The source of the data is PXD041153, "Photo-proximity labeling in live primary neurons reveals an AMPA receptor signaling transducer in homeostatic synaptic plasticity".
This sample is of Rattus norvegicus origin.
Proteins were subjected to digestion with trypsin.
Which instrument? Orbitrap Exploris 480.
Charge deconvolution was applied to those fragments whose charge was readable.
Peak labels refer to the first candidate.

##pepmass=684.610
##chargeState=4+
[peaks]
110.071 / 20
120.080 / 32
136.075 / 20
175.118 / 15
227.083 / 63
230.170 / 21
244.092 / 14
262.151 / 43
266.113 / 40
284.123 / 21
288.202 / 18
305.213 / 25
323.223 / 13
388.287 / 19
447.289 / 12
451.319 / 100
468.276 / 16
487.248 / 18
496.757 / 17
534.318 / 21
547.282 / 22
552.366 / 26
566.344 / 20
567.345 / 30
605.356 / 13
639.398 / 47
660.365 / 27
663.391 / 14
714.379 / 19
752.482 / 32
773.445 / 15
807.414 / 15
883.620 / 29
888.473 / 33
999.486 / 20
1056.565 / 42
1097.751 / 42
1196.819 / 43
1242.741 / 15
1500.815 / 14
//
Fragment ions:
y1 +K(+304.21): 451.319
y2 +T: 552.366
y3 +S: 639.398
y4 +L: 752.482
b2 +(+304.21)-AA: 447.289
b3 +S: 534.318
b4 +A: 605.356
b6 +DS: 807.414
immonium F: 120.080
whole tag: 305.213
Best candidate: (+304.21)-AASADSTTEGAPTDGFTVLSTK(+304.21), 90%
Modified residues: a TMTpro tag on the N-terminus and a TMTpro tag on K22
Chemical formula: C105[13C]14H193N25[15N]4O43
Calculated monoisotopic mass: 2734.4158 Da
Explained intensity: 30%
Backbone bonds with an ion: 8 of 21
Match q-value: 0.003
Protein: Core histone macro-H2A.1 (Macroh2a1, Q02874)
Protein positions: 167-188
Protein's organism: Rattus norvegicus
Precursor neutral mass: 2734.411 Da